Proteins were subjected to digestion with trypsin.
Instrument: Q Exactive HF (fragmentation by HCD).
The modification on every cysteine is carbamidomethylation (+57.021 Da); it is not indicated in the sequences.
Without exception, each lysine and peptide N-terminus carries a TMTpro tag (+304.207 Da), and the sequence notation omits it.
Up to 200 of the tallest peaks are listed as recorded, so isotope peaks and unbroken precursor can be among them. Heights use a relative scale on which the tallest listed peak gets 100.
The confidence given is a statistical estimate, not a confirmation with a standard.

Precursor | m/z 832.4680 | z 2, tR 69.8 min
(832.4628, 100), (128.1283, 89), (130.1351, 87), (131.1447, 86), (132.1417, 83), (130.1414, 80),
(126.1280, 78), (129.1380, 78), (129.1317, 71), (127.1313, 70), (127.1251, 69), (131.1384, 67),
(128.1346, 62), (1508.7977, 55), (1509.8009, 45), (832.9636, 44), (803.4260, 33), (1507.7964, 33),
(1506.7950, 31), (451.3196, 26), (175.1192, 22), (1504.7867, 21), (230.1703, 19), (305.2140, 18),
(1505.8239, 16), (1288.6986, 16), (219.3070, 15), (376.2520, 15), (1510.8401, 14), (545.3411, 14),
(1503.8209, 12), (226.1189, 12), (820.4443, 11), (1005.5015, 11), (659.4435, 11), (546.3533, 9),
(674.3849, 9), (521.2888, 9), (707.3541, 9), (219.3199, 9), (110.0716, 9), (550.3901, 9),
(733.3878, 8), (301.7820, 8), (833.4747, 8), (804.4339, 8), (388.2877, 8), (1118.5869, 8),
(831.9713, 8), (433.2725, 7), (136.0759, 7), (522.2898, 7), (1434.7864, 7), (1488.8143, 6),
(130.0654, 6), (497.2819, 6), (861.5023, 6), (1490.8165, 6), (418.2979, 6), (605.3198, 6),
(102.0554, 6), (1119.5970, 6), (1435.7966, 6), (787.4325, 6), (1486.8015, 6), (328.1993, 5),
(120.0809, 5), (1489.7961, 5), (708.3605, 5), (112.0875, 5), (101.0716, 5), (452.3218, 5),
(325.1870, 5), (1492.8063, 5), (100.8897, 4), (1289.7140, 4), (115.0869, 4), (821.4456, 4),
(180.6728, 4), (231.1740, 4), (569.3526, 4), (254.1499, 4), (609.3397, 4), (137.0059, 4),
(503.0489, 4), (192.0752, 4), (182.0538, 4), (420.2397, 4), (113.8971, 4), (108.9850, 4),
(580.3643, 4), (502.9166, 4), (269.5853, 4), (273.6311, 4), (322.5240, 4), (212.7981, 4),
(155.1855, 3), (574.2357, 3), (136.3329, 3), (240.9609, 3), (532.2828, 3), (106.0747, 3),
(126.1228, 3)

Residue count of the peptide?
It contains 13 residues.

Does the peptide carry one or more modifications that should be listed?
No, none to report.

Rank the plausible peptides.
AGLISDEEISGLR
Chance of being right: 90%

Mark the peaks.
precursor++ = 832.46, tag reporter = 128.13, tag reporter = 130.14, tag reporter = 131.14, tag reporter = 132.14, tag reporter = 130.14, tag reporter = 126.13, tag reporter = 129.14, tag reporter = 129.13, tag reporter = 127.13, tag reporter = 127.13, tag reporter = 131.14, tag reporter = 128.13, precursor++ isotope = 832.96, y7+ = 803.43, y1+ = 175.12, tag ion = 305.21, b1+ = 376.25, y5+ = 545.34, y9+ = 1005.50, b4+ = 659.44, b3+ = 546.35, y6+ = 674.38, y7+ isotope = 804.43, y10+ = 1118.59, b2+ = 433.27, b6+ = 861.50, imm. E = 102.06, y10+ isotope = 1119.60, y3-NH3+ = 328.20, b12+ = 1489.80, imm. R-NH3 = 112.09, tag reporter = 126.12

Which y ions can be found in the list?
y1, y5, y6, y7, y9 and y10.

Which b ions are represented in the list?
b1, b2, b3, b4, b6 and b12.

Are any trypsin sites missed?
Missed cleavages: none.

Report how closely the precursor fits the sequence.
Theoretical m/z 832.4629; mass error +6.1 ppm.